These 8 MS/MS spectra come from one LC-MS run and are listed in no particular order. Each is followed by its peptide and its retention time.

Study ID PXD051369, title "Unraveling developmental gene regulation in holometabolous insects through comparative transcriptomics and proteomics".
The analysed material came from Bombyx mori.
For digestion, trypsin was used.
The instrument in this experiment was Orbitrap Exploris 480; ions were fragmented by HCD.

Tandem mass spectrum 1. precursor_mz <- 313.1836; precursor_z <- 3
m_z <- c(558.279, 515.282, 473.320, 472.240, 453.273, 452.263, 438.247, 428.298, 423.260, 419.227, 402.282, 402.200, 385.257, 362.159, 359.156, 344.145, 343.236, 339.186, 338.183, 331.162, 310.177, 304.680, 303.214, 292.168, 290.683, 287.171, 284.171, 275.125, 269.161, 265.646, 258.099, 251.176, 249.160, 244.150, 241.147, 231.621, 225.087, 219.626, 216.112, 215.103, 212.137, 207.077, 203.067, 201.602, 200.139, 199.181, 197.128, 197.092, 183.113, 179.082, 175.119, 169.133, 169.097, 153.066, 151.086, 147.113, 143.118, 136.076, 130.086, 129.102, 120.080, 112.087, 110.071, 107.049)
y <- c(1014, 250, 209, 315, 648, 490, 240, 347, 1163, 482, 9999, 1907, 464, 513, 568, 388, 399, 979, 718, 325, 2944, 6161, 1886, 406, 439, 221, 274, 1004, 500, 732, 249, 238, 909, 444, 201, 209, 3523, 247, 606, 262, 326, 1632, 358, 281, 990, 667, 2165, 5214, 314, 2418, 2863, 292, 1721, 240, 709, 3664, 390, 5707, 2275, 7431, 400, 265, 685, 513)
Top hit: AKSDILYK
Confidence: high
Ions assigned:
y(1)-H2O 129.102
y(1)-NH3 130.086
imm. Y 136.076
y(1) 147.113
b(2)-NH3 183.113
b(2) 200.139
b(4) 2+ 201.602
y(3) 2+ 212.137
b(3)-H2O 269.161
b(3) 287.171
y(2)-H2O 292.168
y(2) 310.177
internal-KSD 331.162
b(4) 402.200
y(3) 423.260
b(5) 515.282
RT (min): 34.4

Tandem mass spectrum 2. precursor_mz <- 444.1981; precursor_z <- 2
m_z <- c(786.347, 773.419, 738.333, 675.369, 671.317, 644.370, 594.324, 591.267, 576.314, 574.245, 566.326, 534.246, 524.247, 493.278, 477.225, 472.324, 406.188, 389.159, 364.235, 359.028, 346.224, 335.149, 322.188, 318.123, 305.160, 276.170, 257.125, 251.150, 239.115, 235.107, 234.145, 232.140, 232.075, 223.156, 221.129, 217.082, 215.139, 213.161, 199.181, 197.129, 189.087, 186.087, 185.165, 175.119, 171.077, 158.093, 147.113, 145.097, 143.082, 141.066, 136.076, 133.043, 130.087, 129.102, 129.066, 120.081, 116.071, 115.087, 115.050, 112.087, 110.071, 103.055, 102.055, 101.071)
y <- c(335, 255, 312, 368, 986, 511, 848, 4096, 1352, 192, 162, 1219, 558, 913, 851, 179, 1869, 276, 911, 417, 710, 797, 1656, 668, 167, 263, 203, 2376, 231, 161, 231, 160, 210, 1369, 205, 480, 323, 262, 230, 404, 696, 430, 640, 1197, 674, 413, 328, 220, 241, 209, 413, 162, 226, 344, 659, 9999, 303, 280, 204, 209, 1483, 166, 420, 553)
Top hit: TDFSDFR
Confidence: high
Ions assigned:
imm. R-NH3 112.087
imm. F 120.081
y(1)-NH3 158.093
y(1) 175.119
a(2) 189.087
b(2) 217.082
y(2)-NH3 305.160
y(2) 322.188
y(4) 524.247
y(5) 671.317
y(6) 786.347
Apparently also in the isolation window: HLIETFGGAAC(+57.02)R, 3+, precursor 444.56. Ions: b(2) 251.150, y(2) 335.149, b(3) 364.235, y(3) 406.188, y(4) 477.225, b(4) 493.278, y(5) 534.246, y(6) 591.267, b(5) 594.324, y(7) 738.333
RT (min): 57.6

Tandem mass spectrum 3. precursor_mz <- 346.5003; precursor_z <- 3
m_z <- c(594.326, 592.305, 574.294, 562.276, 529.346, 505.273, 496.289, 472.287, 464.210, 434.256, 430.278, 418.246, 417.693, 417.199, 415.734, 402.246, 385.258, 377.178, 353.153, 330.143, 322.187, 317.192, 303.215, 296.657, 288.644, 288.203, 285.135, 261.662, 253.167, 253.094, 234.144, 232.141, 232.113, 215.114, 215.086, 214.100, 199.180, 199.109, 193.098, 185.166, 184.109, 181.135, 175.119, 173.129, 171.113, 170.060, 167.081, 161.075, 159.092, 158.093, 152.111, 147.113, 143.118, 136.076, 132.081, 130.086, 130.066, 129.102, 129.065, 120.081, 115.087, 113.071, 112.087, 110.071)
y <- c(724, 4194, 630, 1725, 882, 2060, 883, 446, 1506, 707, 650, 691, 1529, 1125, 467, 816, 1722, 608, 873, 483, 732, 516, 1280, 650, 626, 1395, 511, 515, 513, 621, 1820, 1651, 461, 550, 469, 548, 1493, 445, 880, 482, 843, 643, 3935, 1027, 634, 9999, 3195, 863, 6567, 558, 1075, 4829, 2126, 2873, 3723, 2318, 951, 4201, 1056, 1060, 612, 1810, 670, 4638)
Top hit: WQMSSDRK
Confidence: high
Ions assigned:
imm. R-NH3 112.087
y(1)-H2O 129.102
y(1)-NH3 130.086
y(1) 147.113
y(2) 2+ 152.111
imm. W 159.092
y(5) 2+ 296.657
y(2) 303.215
y(7)-H2O 2+ 417.199
y(7)-NH3 2+ 417.693
y(4) 505.273
y(5)-H2O 574.294
y(5) 592.305
RT (min): 29.6

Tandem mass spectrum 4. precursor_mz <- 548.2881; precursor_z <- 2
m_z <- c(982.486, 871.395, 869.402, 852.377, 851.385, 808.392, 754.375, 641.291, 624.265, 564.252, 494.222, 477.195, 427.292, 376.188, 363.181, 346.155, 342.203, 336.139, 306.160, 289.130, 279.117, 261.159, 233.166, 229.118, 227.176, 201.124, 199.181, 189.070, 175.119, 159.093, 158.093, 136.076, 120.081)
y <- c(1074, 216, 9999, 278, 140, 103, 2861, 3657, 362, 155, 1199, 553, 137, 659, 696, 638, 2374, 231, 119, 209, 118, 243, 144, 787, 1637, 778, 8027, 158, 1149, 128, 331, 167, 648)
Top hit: LIDIFMGMR
Confidence: high
Ions assigned:
imm. F 120.081
y(1)-NH3 158.093
y(1) 175.119
internal-MG 189.070
a(2) 199.181
internal-ID-CO 201.124
b(2) 227.176
internal-ID 229.118
internal-IF-CO 233.166
internal-IF 261.159
internal-FM 279.117
y(2)-NH3 289.130
y(2) 306.160
internal-FMG 336.139
b(3) 342.203
y(3)-NH3 346.155
y(3) 363.181
internal-DIF 376.188
y(4)-NH3 477.195
y(4) 494.222
y(5)-NH3 624.265
y(5) 641.291
y(6) 754.375
y(7)-H2O 851.385
y(7)-NH3 852.377
y(7) 869.402
y(8) 982.486
RT (min): 108.8

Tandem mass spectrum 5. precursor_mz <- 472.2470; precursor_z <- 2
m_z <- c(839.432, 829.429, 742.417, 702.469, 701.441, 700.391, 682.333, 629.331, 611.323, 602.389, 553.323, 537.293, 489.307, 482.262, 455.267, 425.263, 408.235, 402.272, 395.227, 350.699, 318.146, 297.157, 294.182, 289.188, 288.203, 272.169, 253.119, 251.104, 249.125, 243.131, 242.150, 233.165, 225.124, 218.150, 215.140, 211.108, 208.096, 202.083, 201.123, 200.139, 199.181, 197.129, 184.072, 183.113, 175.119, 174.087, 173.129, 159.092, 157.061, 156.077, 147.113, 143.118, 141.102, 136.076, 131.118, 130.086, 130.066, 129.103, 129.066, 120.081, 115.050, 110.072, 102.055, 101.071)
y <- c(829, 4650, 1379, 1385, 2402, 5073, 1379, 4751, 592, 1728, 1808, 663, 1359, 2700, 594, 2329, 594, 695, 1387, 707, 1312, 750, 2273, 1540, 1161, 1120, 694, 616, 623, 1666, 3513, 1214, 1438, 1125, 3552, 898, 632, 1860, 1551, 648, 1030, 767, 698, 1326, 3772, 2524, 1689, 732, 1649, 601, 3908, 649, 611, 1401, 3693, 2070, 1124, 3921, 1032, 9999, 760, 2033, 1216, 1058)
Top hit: NSLFSTFK
Confidence: high
Ions assigned:
imm. F 120.081
y(1)-H2O 129.103
y(1)-NH3 130.086
y(1) 147.113
a(2) 174.087
b(2)-H2O 184.072
b(2) 202.083
y(2) 294.182
b(3)-H2O 297.157
y(3) 395.227
y(4) 482.262
y(5)-H2O 611.323
y(5) 629.331
y(6) 742.417
RT (min): 78.1

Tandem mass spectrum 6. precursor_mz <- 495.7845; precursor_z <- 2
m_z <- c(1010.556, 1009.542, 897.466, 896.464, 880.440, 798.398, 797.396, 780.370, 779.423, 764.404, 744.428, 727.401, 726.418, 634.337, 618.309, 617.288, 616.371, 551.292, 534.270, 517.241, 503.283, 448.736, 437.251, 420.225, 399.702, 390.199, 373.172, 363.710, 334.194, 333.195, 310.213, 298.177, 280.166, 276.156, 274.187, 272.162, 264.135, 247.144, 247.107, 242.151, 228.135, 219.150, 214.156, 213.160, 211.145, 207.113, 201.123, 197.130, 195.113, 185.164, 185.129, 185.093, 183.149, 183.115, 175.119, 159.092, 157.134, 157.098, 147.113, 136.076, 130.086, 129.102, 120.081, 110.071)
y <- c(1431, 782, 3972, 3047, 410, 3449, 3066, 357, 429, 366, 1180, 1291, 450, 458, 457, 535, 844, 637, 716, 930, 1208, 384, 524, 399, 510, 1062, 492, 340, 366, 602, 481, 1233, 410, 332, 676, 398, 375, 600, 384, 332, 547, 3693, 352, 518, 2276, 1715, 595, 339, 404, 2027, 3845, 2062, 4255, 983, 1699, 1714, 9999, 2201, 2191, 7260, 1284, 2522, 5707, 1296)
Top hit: FVQILNEK
Confidence: high
Ions assigned:
imm. F 120.081
y(1)-H2O 129.102
y(1)-NH3 130.086
y(1) 147.113
a(2) 219.150
b(2) 247.144
y(2) 276.156
y(6)-H2O 2+ 363.710
y(3)-NH3 373.172
y(3) 390.199
y(4) 503.283
y(5) 616.371
y(6)-H2O 726.418
y(6)-NH3 727.401
y(6) 744.428
RT (min): 67.9

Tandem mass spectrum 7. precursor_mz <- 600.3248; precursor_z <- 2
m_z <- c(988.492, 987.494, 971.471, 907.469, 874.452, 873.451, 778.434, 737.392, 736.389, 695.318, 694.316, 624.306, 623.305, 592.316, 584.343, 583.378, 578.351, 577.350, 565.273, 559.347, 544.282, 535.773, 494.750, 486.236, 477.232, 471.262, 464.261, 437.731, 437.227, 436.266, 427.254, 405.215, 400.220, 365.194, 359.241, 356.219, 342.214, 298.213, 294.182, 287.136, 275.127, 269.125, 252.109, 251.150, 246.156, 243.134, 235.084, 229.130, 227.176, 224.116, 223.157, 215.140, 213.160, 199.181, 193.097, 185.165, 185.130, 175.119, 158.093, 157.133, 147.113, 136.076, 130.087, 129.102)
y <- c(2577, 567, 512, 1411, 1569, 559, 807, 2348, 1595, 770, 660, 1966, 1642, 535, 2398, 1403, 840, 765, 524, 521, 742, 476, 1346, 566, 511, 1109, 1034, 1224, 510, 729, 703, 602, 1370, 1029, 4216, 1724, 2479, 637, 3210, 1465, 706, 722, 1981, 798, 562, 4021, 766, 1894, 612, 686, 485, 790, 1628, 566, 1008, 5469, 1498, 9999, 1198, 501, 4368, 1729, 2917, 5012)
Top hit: LVNHLAEEFK
Confidence: high
Ions assigned:
y(1)-H2O 129.102
y(1)-NH3 130.087
y(1) 147.113
a(2) 185.165
b(2) 213.160
y(2) 294.182
internal-NHL 365.194
y(3)-H2O 405.215
a(4) 436.266
y(7) 2+ 437.227
b(4) 464.261
b(5) 577.350
y(5) 623.305
y(6) 736.389
y(7) 873.451
y(8) 987.494
RT (min): 57.7

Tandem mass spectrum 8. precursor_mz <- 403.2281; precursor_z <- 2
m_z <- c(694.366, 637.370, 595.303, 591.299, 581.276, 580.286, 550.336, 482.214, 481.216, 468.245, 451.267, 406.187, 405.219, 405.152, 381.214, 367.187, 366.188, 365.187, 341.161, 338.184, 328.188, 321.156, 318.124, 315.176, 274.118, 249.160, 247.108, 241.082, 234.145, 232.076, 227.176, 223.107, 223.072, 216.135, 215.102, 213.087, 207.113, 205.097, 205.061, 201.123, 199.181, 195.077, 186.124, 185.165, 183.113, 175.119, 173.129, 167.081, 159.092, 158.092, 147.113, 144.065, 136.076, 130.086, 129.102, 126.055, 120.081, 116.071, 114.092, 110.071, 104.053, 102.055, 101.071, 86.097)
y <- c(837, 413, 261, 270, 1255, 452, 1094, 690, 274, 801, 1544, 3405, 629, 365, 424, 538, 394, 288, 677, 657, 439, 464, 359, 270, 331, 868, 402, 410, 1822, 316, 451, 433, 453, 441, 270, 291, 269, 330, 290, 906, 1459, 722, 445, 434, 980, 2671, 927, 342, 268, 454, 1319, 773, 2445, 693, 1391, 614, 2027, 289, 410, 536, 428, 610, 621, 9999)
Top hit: ILVDMSK
Confidence: fairly high
Ions assigned:
imm. L/I 86.097
imm. M 104.053
y(1)-H2O 129.102
y(1)-NH3 130.086
y(1) 147.113
a(2) 199.181
y(2)-H2O 216.135
b(2) 227.176
y(2) 234.145
internal-LVD 328.188
y(3) 365.187
RT (min): 55.9